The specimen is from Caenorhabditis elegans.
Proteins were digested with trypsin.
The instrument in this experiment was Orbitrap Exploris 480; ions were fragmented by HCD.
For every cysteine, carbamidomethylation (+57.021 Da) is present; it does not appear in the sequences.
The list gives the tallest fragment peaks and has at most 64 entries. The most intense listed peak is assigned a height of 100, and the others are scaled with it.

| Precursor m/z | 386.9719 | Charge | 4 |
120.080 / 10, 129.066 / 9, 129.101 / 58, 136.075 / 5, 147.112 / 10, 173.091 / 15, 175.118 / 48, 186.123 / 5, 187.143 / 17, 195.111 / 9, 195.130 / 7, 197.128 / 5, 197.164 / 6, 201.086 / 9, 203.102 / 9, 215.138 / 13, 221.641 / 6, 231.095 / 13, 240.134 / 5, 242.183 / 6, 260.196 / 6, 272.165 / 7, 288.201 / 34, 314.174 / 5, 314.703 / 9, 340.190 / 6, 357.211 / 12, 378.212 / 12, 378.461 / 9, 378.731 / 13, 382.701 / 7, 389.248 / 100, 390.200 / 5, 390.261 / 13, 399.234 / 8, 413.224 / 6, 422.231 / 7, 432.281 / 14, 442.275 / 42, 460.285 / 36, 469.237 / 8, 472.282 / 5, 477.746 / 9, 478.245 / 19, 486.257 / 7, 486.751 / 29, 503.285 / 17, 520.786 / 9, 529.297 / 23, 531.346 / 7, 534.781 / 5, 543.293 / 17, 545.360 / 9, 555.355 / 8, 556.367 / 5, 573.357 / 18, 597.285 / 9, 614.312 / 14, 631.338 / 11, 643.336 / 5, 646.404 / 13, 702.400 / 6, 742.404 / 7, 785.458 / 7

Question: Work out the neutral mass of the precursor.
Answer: Applying (m/z − 1.00728) × 4 yields 1543.858 Da.

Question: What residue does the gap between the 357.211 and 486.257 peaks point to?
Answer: The residue matching the gap of 129.046 is glutamate (E), residue mass 129.043.

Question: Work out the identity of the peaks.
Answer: 175.118 y1 +R, 288.201 y2 +L, 389.248 y3 +T, 195.130 y3++, 460.285 y4 +A, 242.183 b2 +KL, 357.211 b3 +D, 486.257 b4 +E, 614.312 b5 +Q, 742.404 b6 +K, 422.231 b7++ +T, 486.751 b8++ +E, 543.293 b9++ +L, 186.123 y3-H2O++, 442.275 y4-H2O, 221.641 y4-H2O++, 555.355 y5-H2O, 785.458 y7-H2O, 643.336 y11-H2O++, 340.190 b3-NH3, 597.285 b5-NH3, 413.224 b7-H2O++, 477.746 b8-H2O++, 534.781 b9-NH3++, 173.091 AT internal, 187.143 TL-CO internal, 197.128 TL-H2O internal, 203.102 TE-CO internal, 215.138 TL internal, 231.095 TE internal

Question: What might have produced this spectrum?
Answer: KLDEQKTELATLR (almost certain, 99%)

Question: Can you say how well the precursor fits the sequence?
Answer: We calculate m/z 386.9715, so the error is +1.0 ppm.